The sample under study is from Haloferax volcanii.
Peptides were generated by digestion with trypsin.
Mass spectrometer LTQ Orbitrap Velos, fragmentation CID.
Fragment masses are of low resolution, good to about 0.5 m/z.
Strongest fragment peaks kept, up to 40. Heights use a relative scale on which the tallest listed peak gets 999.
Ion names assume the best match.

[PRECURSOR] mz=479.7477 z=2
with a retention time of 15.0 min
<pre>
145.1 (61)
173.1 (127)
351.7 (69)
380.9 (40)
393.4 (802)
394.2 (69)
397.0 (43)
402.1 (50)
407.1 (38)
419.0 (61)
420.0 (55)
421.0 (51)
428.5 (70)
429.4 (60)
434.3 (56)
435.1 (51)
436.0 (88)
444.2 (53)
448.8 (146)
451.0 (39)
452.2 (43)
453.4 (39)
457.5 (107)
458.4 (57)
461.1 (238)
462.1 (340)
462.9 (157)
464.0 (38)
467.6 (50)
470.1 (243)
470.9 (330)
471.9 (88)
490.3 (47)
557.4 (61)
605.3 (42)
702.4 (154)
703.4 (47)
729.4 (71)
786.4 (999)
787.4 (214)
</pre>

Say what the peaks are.
y5: 557.4
y7: 729.4
y8: 786.4
b2: 173.1
b5: 402.1
a2: 145.1
precursor-H2O++: 470.9
y8 isotope: 787.4

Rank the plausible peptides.
TAGGDEPLAK (0.99)